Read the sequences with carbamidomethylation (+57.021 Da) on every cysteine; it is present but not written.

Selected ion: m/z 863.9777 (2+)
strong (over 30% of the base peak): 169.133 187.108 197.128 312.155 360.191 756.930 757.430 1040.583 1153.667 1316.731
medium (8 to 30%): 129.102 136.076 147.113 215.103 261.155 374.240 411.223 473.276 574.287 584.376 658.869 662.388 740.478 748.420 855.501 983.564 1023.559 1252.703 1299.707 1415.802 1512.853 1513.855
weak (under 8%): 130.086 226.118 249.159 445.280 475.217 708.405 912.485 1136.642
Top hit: DVPVYLGQDRPILNK - 99%
PTMs: none
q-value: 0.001
Measured neutral mass: 1725.941 Da
Cleavage: one end was not made by the enzyme
Order not shown by the fragments: D1-V2, P11-I12
Annotation:
147.113  y1
261.155  y2
374.240  y3
584.376  y5
740.478  y6
855.501  y7
983.564  y8
1040.583  y9
1153.667  y10
1316.731  y11
658.869  y11 2+
1415.802  y12
708.405  y12 2+
1512.853  y13
756.930  y13 2+
215.103  b2
312.155  b3
411.223  b4
574.287  b5
129.102  y1-H2O
130.086  y1-NH3
1023.559  y9-NH3
1136.642  y10-NH3
1299.707  y11-NH3
748.420  y13-NH3 2+
187.108  a2
169.133  VP-CO internal
197.128  VP internal
360.191  PVY internal
473.276  PVYL internal
136.076  imm. Y
757.430  y13 2+ isotope
1513.855  y13 isotope

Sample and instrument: Enzymatic digestion was performed using trypsin. The instrument in this experiment was Orbitrap Exploris 480; ions were fragmented by HCD.